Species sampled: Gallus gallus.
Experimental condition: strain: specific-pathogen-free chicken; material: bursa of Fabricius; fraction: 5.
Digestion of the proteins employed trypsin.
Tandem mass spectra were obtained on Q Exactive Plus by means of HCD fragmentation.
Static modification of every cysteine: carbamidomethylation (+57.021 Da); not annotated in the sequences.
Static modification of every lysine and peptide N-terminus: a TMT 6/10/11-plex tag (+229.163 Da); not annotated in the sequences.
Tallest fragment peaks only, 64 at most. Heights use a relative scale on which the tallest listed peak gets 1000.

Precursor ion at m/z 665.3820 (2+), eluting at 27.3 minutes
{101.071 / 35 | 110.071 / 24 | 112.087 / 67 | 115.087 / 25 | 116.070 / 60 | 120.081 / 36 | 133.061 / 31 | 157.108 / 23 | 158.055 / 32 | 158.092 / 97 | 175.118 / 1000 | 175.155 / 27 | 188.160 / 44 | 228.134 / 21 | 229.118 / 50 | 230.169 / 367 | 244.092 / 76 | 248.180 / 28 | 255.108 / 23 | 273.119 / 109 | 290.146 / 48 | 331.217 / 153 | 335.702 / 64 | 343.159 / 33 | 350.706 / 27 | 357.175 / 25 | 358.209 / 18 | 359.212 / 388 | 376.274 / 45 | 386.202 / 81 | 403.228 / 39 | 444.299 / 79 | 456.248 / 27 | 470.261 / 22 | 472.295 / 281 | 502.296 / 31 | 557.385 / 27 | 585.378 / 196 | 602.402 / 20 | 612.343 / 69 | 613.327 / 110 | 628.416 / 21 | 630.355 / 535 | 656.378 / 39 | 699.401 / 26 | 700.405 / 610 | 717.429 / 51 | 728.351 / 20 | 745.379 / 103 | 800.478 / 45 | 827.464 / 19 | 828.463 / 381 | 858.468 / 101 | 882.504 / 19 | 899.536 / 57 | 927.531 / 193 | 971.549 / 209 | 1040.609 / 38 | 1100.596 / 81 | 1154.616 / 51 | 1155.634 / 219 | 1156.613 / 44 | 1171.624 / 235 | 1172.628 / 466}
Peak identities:
m/z 175.118: y1
m/z 290.146: y2
m/z 403.228: y3
m/z 502.296: y4
m/z 630.355: y5
m/z 745.379: y6
m/z 858.468: y7
m/z 971.549: y8
m/z 359.212: b1
m/z 472.295: b2
m/z 585.378: b3
m/z 700.405: b4
m/z 828.463: b5
m/z 927.531: b6
m/z 1040.609: b7
m/z 1155.634: b8
m/z 157.108: y1-H2O
m/z 158.092: y1-NH3
m/z 273.119: y2-NH3
m/z 386.202: y3-NH3
m/z 612.343: y5-H2O
m/z 613.327: y5-NH3
m/z 728.351: y6-NH3
m/z 331.217: a1
m/z 444.299: a2
m/z 557.385: a3
m/z 899.536: a6
m/z 656.378: prec-H2O++
m/z 228.134: internal QV
m/z 229.118: internal ID
m/z 244.092: internal DQ
m/z 343.159: internal DQV
m/z 357.175: internal IDQ
m/z 470.261: internal IIDQ
m/z 101.071: immonium Q
m/z 112.087: immonium R-NH3
m/z 230.169: cleaved tag
Sequence: EIIDQVLDR
Estimated confidence: near certain, 99%
Lower-ranked matches: -
Formula: C55[13C]4H101N14[15N]O19
Monoisotopic mass: 1328.7503 Da
Precursor mass error: -0.6 ppm
Share of listed intensity explained: 79%